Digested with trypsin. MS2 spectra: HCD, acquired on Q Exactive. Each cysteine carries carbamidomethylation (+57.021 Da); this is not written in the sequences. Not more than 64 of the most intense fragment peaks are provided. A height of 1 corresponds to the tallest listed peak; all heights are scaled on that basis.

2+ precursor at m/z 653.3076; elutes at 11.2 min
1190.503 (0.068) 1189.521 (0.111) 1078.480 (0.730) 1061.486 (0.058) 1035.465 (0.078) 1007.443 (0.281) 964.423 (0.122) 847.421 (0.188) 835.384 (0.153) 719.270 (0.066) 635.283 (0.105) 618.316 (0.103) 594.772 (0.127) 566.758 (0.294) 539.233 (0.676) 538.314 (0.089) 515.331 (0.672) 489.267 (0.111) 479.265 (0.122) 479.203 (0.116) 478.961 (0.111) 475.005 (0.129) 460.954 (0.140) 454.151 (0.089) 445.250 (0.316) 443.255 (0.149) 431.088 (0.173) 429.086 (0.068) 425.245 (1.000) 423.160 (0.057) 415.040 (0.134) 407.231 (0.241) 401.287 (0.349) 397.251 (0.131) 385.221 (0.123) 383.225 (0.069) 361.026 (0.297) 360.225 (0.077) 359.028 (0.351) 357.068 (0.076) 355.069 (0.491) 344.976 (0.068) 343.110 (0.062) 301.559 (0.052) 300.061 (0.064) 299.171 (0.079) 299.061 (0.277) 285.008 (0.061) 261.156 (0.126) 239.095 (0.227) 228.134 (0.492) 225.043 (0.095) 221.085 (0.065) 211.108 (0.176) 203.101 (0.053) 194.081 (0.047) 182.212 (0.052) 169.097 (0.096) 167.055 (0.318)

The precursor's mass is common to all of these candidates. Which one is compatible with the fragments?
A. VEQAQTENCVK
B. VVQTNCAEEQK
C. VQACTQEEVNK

C (VQACTQEEVNK). Tally of matched b and y ions: 0 for A, 0 for B and 9 for C.

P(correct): 99%
Peak annotations:
261.156: y2 +NK
360.225: y3 +V
489.267: y4 +E
618.316: y5 +E
847.421: y7 +TQ
1007.443: y8 +C
1078.480: y9 +A
228.134: b2 +VQ
299.171: b3 +A
1189.521: y10-NH3
594.772: y10-H2O++
211.108: b2-NH3